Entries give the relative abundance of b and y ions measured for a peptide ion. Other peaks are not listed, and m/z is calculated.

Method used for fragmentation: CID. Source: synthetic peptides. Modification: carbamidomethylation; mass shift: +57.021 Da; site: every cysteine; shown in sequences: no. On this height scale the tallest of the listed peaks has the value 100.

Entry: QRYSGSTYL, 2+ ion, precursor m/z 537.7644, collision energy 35
(268.135; 3) b4^2
(285.167; 7) b2
(295.165; 47) y2
(340.162; 1) b6^2
(390.685; 9) b7^2
(396.213; 9) y3
(448.230; 10) b3
(472.217; 100) b8^2
(473.735; 2) y8^2
(483.245; 3) y4
(540.266; 1) y5
(592.284; 6) b5
(627.298; 5) y6
(679.316; 19) b6
(780.363; 86) b7
(790.362; 9) y7
(943.427; 33) b8
(946.463; 1) y8

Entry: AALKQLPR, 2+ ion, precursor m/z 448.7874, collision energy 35
(143.081; 2) b2
(175.119; 5) y1
(256.166; 5) b3
(257.161; 1) y4^2
(272.172; 17) y2
(321.208; 20) y5^2
(377.750; 56) y6^2
(384.261; 6) b4
(385.256; 28) y3
(413.269; 18) y7^2
(512.319; 15) b5
(513.314; 100) y4
(625.403; 12) b6
(641.409; 34) y5
(722.456; 2) b7
(754.493; 8) y6
(825.531; 1) y7

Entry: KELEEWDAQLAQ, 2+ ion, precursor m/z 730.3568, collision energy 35
(218.114; 11) y2
(258.145; 2) b2
(331.198; 13) y3
(371.229; 3) b3
(408.200; 1) b6^2
(459.256; 11) y4
(500.271; 16) b4
(501.232; 4) b8^2
(530.293; 9) y5
(565.262; 3) b9^2
(621.804; 26) b10^2
(629.314; 26) b5
(645.320; 17) y6
(657.322; 41) b11^2
(815.393; 46) b6
(831.400; 23) y7
(930.420; 20) b7
(960.442; 10) y8
(1001.457; 28) b8
(1089.485; 5) y9
(1129.516; 46) b9
(1202.569; 3) y10
(1242.600; 71) b10
(1313.637; 100) b11
(1331.611; 1) y11

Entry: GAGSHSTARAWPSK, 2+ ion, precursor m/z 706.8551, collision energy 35
(234.145; 3) y2
(273.119; 2) b4
(299.633; 1) b7^2
(331.198; 49) y3
(335.151; 1) b8^2
(408.230; 1) y7^2
(410.178; 11) b5
(413.202; 1) b9^2
(448.720; 2) b10^2
(497.210; 5) b6
(502.270; 1) y9^2
(517.277; 8) y4
(541.760; 17) b11^2
(570.799; 12) y10^2
(588.314; 6) y5
(590.286; 14) b12^2
(598.258; 3) b7
(614.315; 7) y11^2
(633.802; 19) b13^2
(642.826; 51) y12^2
(669.295; 5) b8
(678.344; 3) y13^2
(744.415; 6) y6
(815.452; 9) y7
(825.396; 6) b9
(896.433; 14) b10
(916.500; 14) y8
(1003.532; 27) y9
(1082.513; 100) b11
(1140.591; 4) y10
(1179.565; 1) b12
(1227.623; 1) y11
(1266.597; 2) b13
(1284.644; 2) y12

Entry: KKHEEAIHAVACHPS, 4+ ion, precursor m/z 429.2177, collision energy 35
(129.102; 3) b2^2
(175.104; 1) b4^3
(203.103; 54) y2
(241.798; 2) b6^3
(257.197; 4) b2
(262.153; 1) b4^2
(279.492; 1) b7^3
(286.118; 4) y5^2
(325.179; 29) b8^3
(326.674; 5) b5^2
(331.164; 1) y9^3
(335.652; 10) y6^2
(340.162; 5) y3
(348.858; 21) b9^3
(354.843; 1) y10^3
(362.193; 4) b6^2
(371.171; 10) y7^2
(381.880; 15) b10^3
(394.256; 5) b3
(405.560; 7) b11^3
(418.735; 4) b7^2
(439.701; 5) y8^2
(440.872; 2) y12^3
(458.903; 4) b12^3
(486.558; 16) y13^3
(487.264; 52) b8^2
(500.192; 18) y4
(504.589; 100) b13^3
(522.783; 51) b9^2
(523.299; 51) b4
(529.256; 24) y14^3
(531.761; 30) y10^2
(536.940; 1) b14^3
(571.229; 74) y5
(572.317; 30) b10^2
(596.282; 10) y11^2
(607.836; 6) b11^2
(652.341; 4) b5
(660.804; 5) y12^2
(670.298; 26) y6
(687.851; 17) b12^2
(723.378; 1) b6
(729.333; 3) y13^2
(741.335; 9) y7
(756.380; 1) b13^2
(836.462; 1) b7
(973.521; 1) b8
(1143.627; 1) b10

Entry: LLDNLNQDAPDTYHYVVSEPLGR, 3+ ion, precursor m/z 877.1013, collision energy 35
(286.164; 1) y5^2
(329.680; 1) y6^2
(342.202; 3) b3
(345.224; 1) y3
(379.214; 1) y7^2
(442.277; 12) y4
(456.245; 6) b4
(569.329; 10) b5
(571.320; 3) y5
(578.809; 6) y10^2
(658.352; 14) y6
(660.341; 4) y11^2
(683.372; 7) b6
(710.865; 15) y12^2
(757.420; 21) y7
(768.378; 13) y13^2
(805.876; 8) b14^2
(811.431; 6) b7
(816.904; 100) y14^2
(852.423; 62) y15^2
(856.489; 23) y8
(887.408; 1) b15^2
(909.936; 46) y16^2
(926.458; 10) b8
(936.942; 10) b16^2
(973.966; 25) y17^2
(986.476; 7) b17^2
(997.495; 8) b9
(1019.552; 8) y9
(1029.992; 4) b18^2
(1030.987; 83) y18^2
(1087.529; 22) y19^2
(1094.513; 4) b19^2
(1094.548; 4) b10
(1144.551; 17) y20^2
(1156.611; 5) y10
(1202.064; 41) y21^2
(1209.575; 3) b11
(1258.606; 2) y22^2
(1310.622; 1) b12
(1319.674; 1) y11
(1420.722; 5) y12
(1473.686; 2) b13
(1535.749; 1) y13
(1632.802; 1) y14
(1703.839; 1) y15

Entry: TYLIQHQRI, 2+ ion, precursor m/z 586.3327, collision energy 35
(265.118; 52) b2
(277.164; 2) y4^2
(288.203; 13) y2
(341.193; 4) y5^2
(378.202; 58) b3
(397.735; 27) y6^2
(416.262; 47) y3
(442.735; 1) b7^2
(454.277; 100) y7^2
(491.286; 15) b4
(520.785; 85) b8^2
(535.809; 13) y8^2
(553.320; 71) y4
(619.345; 4) b5
(681.379; 90) y5
(756.404; 24) b6
(794.463; 57) y6
(884.462; 9) b7
(907.547; 33) y7
(1070.611; 1) y8

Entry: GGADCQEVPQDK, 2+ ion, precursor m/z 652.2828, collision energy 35
(186.087; 1) b3
(262.140; 2) y2
(301.114; 1) b4
(358.185; 1) y6^2
(390.198; 1) y3
(461.145; 2) b5
(487.251; 100) y4
(502.229; 2) y8^2
(559.743; 3) y9^2
(586.320; 10) y5
(589.203; 2) b6
(595.261; 1) y10^2
(623.772; 1) y11^2
(715.362; 4) y6
(718.246; 5) b7
(817.315; 69) b8
(843.421; 3) y7
(914.367; 1) b9
(1003.451; 3) y8
(1042.426; 2) b10
(1118.478; 1) y9
(1157.453; 2) b11
(1189.515; 1) y10

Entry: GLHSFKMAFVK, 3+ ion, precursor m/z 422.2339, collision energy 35
(147.113; 10) y1
(171.113; 8) b2
(197.128; 1) y3^2
(198.106; 1) b4^2
(232.647; 1) y4^2
(246.181; 5) y2
(271.640; 1) b5^2
(298.167; 19) y5^2
(308.172; 16) b3
(362.215; 7) y6^2
(393.250; 25) y3
(395.204; 14) b4
(435.749; 7) y7^2
(436.726; 8) b8^2
(464.287; 57) y4
(510.260; 14) b9^2
(542.272; 16) b5
(547.794; 100) y9^2
(559.794; 20) b10^2
(595.327; 57) y5
(604.336; 2) y10^2
(670.367; 18) b6
(723.422; 4) y6
(801.408; 2) b7
(870.491; 2) y7
(872.445; 3) b8
(957.523; 2) y8
(1019.513; 3) b9

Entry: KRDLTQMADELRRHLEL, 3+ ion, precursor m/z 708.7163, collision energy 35
(256.147; 4) y4^2
(257.161; 1) b4^2
(261.145; 2) y2
(285.203; 11) b2
(334.198; 1) y5^2
(374.229; 1) y3
(400.230; 7) b3
(412.248; 16) y6^2
(437.234; 3) b7^2
(468.791; 51) y7^2
(472.753; 2) b8^2
(511.287; 11) y4
(513.314; 4) b4
(530.266; 9) b9^2
(533.312; 95) y8^2
(590.825; 9) y9^2
(614.362; 7) b5
(626.344; 15) y10^2
(651.330; 17) b11^2
(667.389; 15) y5
(729.380; 8) b12^2
(742.421; 8) b6
(755.893; 4) y12^2
(806.417; 22) y13^2
(807.431; 26) b13^2
(823.490; 3) y6
(862.959; 44) y14^2
(873.461; 5) b7
(920.473; 100) y15^2
(932.502; 15) b15^2
(936.574; 4) y7
(944.498; 6) b8
(997.023; 28) b16^2
(998.523; 26) y16^2
(1059.525; 55) b9
(1065.616; 2) y8
(1180.643; 1) y9
(1188.568; 17) b10
(1251.680; 1) y10
(1301.652; 1) b11
(1382.721; 1) y11